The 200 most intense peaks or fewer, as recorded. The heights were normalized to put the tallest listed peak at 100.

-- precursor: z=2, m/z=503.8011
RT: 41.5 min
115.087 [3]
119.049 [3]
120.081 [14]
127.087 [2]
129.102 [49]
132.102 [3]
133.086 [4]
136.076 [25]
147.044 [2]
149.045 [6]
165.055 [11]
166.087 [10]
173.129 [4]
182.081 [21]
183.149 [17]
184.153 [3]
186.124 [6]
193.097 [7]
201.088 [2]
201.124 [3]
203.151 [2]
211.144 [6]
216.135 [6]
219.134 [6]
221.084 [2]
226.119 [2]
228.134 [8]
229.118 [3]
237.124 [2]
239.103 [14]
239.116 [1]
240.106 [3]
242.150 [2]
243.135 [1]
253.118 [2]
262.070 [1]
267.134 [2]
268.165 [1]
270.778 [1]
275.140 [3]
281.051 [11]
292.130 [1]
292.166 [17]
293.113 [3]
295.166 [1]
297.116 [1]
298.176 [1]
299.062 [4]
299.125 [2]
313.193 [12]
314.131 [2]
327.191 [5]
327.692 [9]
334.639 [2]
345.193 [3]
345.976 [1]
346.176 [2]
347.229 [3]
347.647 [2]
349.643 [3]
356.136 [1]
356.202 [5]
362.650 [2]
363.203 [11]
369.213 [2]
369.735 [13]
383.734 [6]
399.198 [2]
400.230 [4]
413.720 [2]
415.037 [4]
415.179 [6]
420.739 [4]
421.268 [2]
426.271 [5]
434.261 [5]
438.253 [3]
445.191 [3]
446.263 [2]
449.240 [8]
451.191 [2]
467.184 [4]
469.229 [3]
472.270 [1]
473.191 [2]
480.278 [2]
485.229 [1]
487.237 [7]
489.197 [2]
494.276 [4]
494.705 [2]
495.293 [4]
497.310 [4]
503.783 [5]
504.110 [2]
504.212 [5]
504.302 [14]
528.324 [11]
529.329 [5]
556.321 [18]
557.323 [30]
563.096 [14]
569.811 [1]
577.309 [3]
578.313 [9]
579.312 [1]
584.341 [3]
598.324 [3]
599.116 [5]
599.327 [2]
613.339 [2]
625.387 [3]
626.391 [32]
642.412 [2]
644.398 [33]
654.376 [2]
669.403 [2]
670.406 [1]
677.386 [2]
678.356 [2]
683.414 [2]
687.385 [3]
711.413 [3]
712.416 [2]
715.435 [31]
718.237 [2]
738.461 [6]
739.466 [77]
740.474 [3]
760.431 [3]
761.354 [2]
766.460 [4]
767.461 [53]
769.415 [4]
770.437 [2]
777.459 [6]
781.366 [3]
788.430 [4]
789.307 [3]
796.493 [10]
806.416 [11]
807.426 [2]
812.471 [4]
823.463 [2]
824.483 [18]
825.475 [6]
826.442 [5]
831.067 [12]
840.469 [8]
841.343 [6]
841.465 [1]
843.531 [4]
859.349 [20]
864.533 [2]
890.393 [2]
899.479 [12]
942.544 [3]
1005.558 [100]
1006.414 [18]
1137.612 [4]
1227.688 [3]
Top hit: YKAPLSKSL, probability 0.99
Precursor error: +1.8 ppm
Share of listed intensity explained: 16%
Cleavages seen: 7 of 8
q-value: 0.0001
Assignments: y6 644.40; y6-H2O 626.39; y7 715.44; Y immonium 136.08; b2 292.17; b3 363.20; y2 219.13; y4 434.26; y8 843.53; precursor-NH3 2+ 495.29; b2-NH3 275.14; y3 347.23; b8 2+ 438.25; y1 132.10; b3-H2O 345.19; y2-H2O 201.12; b3-NH3 346.18
Further peaks fit a co-eluting peptide: RKDGVPIGY/2 at m/z 502.78, with y1 182.08; y2 239.10; b3 400.23; y4 449.24; b5 556.32; b7 766.46

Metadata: Species: Homo sapiens. Sample details: material: primary tumor tissue (colon); clinical group: colorectal adenocarcinoma; extract: HLA class I peptides (W6/32 immunoprecipitation). No protease digestion was performed before the peptides were measured. Acquisition instrument: Orbitrap Ascend.